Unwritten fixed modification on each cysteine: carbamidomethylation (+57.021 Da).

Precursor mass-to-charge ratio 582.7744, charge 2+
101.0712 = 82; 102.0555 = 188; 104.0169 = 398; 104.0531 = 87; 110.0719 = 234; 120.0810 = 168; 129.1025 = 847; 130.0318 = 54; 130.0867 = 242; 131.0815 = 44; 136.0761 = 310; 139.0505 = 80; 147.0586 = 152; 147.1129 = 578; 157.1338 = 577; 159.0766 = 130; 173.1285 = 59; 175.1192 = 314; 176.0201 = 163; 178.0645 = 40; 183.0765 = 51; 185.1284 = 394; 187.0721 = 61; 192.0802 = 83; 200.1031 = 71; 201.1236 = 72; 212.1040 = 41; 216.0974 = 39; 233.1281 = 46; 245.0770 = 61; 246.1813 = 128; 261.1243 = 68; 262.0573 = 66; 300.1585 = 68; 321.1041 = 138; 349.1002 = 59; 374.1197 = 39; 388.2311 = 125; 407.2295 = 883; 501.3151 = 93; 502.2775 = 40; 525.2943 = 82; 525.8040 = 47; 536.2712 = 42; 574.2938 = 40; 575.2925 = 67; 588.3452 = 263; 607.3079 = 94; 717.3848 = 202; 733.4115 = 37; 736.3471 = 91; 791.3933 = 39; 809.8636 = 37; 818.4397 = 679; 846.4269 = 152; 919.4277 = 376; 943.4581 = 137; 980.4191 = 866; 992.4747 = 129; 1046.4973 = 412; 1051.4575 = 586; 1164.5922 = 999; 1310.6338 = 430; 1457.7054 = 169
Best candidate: IADEEAEPYK (confidence 0.99)
Mods: none; Monoisotopic mass: 1163.5346 Da; Precursor mass error: -0.3 ppm; Share of listed intensity explained: 43%; Protein's organism: Trypanosoma brucei; Order not shown by the fragments: P8-Y9
Fragment annotation: {"407.2295": "y3", "980.4191": "y8", "129.1025": "y1-H2O", "1051.4575": "y9", "147.1129": "y1", "157.1338": "a2", "185.1284": "b2", "136.0761": "imm(Y)", "130.0867": "y1-NH3", "102.0555": "imm(E)", "607.3079": "y5", "736.3471": "y6", "300.1585": "b3", "536.2712": "y4", "374.1197": "internal DEE"}

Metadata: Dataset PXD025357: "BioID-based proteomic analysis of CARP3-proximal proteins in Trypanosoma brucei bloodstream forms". Species of origin: Trypanosoma brucei. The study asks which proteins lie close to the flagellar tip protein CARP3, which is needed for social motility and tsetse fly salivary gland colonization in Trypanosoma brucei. Recorded for this sample: material: cells; time: bloodstream form. Enzymatic digestion was performed using trypsin. MS used: Q Exactive. The peak lists were processed by MaxQuant, which moves fragments of known charge to their 1+ m/z.